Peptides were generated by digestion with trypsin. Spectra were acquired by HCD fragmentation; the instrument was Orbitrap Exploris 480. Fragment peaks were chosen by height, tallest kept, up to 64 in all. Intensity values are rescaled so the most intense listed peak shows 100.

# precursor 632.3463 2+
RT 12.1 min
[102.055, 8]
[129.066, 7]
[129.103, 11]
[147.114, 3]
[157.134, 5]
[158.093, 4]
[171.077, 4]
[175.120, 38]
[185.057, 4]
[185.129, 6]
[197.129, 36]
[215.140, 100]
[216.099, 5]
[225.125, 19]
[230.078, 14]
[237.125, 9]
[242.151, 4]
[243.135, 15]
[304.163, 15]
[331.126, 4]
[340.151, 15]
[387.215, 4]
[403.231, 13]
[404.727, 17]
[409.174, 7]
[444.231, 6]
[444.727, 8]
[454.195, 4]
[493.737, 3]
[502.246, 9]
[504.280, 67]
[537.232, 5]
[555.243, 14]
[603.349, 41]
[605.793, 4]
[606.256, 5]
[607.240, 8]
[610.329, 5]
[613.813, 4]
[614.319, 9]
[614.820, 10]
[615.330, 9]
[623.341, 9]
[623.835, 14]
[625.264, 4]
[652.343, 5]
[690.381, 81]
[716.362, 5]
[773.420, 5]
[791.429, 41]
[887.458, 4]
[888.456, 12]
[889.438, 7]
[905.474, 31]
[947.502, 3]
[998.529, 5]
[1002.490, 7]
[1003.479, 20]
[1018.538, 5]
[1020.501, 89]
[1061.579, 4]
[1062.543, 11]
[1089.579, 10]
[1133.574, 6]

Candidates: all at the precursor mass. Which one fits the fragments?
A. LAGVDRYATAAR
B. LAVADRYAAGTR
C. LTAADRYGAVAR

Answer: A
b and y ions matched to peaks: 8 for A, 3 for B and 4 for C.

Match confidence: very strong, 99%
Ion assignments:
157.13	a2
158.09	y1-NH3
175.12	y1
185.13	b2
242.15	b3
404.73	y7²⁺
623.34	precursor-H2O²⁺
623.84	precursor-NH3²⁺
652.34	y6
947.50	b9
1018.54	b10
1061.58	a11
1062.54	y10-NH3
1089.58	b11
1133.57	y11-NH3
Further peaks fit a co-eluting peptide: EIDNTSVTVER (2+, m/z 631.82): b2 243.14, y2 304.16, y3 403.23, y4 504.28, y5 603.35, y6 690.38, y7 791.43, y8 905.47, y9 1020.50